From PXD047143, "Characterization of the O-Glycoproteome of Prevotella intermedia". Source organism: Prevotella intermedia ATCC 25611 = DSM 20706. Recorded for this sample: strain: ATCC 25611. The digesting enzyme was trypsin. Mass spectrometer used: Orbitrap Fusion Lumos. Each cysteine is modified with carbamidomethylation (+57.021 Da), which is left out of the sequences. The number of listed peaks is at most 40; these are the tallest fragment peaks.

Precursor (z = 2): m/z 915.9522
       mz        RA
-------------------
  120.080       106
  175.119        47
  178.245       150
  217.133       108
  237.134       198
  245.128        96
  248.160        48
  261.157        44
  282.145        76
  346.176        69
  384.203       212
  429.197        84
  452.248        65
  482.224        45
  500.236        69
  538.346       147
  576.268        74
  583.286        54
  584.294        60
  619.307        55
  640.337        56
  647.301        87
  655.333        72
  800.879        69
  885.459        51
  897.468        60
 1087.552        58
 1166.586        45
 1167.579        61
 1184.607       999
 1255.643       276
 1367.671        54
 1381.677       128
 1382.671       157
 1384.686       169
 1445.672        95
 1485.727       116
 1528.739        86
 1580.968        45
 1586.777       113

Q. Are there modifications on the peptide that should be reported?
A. None.

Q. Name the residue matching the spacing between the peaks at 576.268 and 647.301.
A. It works out to 71.033, which fits alanine (A) (residue mass 71.037).

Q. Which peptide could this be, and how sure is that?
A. {"FPTTEAPTTMTDIHLR": "99%"}

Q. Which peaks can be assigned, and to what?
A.
| m/z | ion |
|---|---|
| 120.080 | imm. F |
| 175.119 | y1 |
| 217.133 | a2 |
| 245.128 | b2 |
| 346.176 | b3 |
| 429.197 | PTTE internal |
| 500.236 | PTTEA internal |
| 538.346 | y4 |
| 576.268 | b5 |
| 584.294 | y10-NH3^2 |
| 619.307 | a6 |
| 647.301 | b6 |
| 885.459 | y7 |
| 1087.552 | y9 |
| 1166.586 | y10-H2O |
| 1167.579 | y10-NH3 |
| 1184.607 | y10 |
| 1255.643 | y11 |
| 1367.671 | y12-NH3 |
| 1384.686 | y12 |
| 1485.727 | y13 |
| 1586.777 | y14 |

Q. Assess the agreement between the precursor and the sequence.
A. The error is -4.6 ppm, given a calculated m/z of 915.9564.